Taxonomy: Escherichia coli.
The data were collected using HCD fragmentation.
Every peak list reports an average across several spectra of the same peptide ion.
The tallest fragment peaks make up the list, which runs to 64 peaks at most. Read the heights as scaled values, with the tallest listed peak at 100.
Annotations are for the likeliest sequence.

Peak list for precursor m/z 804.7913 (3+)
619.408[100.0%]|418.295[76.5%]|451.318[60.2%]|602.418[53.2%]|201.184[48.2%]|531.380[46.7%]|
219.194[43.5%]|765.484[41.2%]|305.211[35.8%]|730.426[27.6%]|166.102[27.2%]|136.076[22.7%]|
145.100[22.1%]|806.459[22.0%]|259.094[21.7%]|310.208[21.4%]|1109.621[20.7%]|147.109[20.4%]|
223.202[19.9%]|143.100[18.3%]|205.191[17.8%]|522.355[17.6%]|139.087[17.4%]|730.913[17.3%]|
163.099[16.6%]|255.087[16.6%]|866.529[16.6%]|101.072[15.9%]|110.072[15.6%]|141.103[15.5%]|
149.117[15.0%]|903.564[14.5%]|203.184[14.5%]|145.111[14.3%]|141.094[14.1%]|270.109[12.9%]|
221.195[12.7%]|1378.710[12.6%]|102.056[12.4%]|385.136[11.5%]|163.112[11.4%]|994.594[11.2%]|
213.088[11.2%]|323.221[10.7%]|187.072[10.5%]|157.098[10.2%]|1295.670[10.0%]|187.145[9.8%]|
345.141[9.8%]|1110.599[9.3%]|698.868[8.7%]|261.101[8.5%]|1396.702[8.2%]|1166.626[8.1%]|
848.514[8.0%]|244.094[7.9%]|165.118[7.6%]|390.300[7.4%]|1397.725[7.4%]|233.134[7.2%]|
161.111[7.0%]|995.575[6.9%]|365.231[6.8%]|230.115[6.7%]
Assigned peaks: y1 (451.318), y2 (522.355), y3 (619.408), y3++ (310.208), y6 (903.564), b1 (418.295), b2 (531.380), b3 (602.418), b4 (765.484), b5 (866.529), b6 (994.594), b7 (1109.621), b8 (1166.626), b9 (1295.670), b10 (1396.702), y4-NH3 (730.426), b5-H2O (848.514), b10-H2O (1378.710), a1 (390.300), internal-VG (157.098), internal-GE (187.072), internal-TQ (230.115), internal-QD (244.094), internal-TQD (345.141), Imm-Q (101.072), Imm-E (102.056), Imm-Y (136.076), whole tag (305.211), b10 isotope (1397.725)
Rank 1: (+304.21)-IIAYTQDGETLVGQPAK(+304.21), high
Calculated monoisotopic mass: 2411.3521 Da
Matched intensity: 56%
Bond coverage: 14 of 16
Species: Escherichia coli
Residues whose order the peaks leave open: V12-Q14